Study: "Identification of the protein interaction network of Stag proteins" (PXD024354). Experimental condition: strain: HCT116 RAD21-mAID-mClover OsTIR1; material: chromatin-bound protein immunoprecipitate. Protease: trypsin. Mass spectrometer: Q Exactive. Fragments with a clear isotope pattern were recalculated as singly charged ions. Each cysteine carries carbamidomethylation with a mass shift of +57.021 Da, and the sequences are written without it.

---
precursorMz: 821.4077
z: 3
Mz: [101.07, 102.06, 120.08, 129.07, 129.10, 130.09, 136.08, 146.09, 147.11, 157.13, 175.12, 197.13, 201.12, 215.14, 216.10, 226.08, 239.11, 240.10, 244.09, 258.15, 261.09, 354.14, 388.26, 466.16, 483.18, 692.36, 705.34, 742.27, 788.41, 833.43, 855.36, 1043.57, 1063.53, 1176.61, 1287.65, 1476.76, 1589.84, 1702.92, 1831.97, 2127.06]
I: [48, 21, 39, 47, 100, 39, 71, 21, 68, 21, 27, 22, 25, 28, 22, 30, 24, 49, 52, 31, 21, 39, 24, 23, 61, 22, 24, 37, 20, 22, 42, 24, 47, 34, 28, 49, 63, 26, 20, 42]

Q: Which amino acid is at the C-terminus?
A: Lysine, written K.

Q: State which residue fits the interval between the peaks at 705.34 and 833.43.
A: Subtraction gives 128.09, which matches the residue mass of lysine (K) (128.09).

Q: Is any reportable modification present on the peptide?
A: Modifications to report: none.

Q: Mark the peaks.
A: 101.07 = a1, 102.06 = E immonium, 129.10 = y1-H2O, 130.09 = y1-NH3, 147.11 = y1, 197.13 = int LT-H2O, 215.14 = int LT, 216.10 = int NE-CO, 226.08 = int NE-H2O, 239.11 = b2-H2O, 240.10 = b2-NH3, 244.09 = int NE, 258.15 = y2-NH3, 261.09 = int EM, 354.14 = b3-NH3, 388.26 = y3, 483.18 = b4-NH3, 705.34 = y6, 833.43 = y7, 855.36 = b7-H2O, 1063.53 = y9, 1176.61 = y10, 1287.65 = y11-NH3, 1476.76 = y13, 1589.84 = y14, 1702.92 = y15, 1831.97 = y16

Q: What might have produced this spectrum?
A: QQNEMEILTAQLTEKDSDLQK 99%

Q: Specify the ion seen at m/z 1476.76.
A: m/z 1476.76 = y13; the last 13 residues (TAQLTEKDSDLQK), charge 1+.